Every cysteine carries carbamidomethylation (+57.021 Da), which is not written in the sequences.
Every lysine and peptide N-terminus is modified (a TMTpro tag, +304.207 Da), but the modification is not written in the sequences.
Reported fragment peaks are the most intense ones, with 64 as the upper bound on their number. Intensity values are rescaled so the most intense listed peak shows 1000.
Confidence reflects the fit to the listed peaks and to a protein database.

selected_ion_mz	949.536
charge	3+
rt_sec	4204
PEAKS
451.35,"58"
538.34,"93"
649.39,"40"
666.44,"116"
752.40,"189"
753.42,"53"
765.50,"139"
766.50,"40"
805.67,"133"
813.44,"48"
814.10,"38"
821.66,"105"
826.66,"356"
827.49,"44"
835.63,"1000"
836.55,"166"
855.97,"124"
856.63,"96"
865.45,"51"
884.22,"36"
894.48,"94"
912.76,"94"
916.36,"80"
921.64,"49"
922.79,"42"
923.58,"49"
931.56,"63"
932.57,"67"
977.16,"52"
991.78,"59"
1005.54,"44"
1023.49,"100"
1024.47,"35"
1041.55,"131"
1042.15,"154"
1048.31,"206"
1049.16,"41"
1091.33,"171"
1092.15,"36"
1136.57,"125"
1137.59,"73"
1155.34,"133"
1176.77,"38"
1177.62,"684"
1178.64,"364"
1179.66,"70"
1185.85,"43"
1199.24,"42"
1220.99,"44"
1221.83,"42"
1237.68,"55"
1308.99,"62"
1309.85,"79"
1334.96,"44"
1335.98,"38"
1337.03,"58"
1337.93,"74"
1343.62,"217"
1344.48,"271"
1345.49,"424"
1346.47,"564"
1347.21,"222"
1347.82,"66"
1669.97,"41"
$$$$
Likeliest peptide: TACDLSAITKPWEVQSK
Confidence in the match: 0.99
Lower-ranked matches: none found
Molecular formula: C108[13C]21H211N25[15N]6O37S | Share of listed intensity explained: 59% | Bond coverage: 13 of 16 | Protein match: Rod cGMP-specific 3',5'-cyclic phosphodiesterase subunit beta (PDE6B, P35913) | Organism: Homo sapiens | Measured neutral mass: 2845.586 Da | Specificity: one end was not made by the enzyme | Order not shown by the fragments: T1-A2, C3-D4, S6-A7
Annotation: {"451.35": "y1", "538.34": "y2", "649.39": "y3-NH3", "666.44": "y3", "752.40": "b4", "753.42": "b4 iso1", "765.50": "y4", "766.50": "y4 iso1", "805.67": "y8²⁺", "826.66": "b10-H2O²⁺", "835.63": "b10²⁺", "855.97": "y9²⁺", "865.45": "b5", "884.22": "b11²⁺", "894.48": "y5", "912.76": "y10²⁺", "977.16": "b12²⁺", "991.78": "y12²⁺", "1005.54": "b7-H2O", "1023.49": "b7", "1024.47": "b7 iso1", "1041.55": "b13²⁺", "1048.31": "y13²⁺", "1091.33": "b14²⁺", "1136.57": "b8", "1137.59": "b8 iso1", "1155.34": "b15²⁺", "1176.77": "y15-H2O²⁺", "1177.62": "y7", "1178.64": "y7 iso1", "1185.85": "y15²⁺", "1237.68": "b9", "1669.97": "b10"}

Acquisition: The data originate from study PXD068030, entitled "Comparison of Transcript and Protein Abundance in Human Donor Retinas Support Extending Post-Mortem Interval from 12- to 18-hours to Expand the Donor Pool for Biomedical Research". Sample species: Homo sapiens. The sample: material: retina (macular punch inferior to fovea); mixed in multiplex: post-mortem interval 12 h and 18 h, 7 donors; fraction: high pH fraction 33% acetonitrile. Digestion enzyme: trypsin. Fragment spectra were generated by CID and measured on Orbitrap Eclipse. The fragment scans are low resolution (about ±0.5 m/z).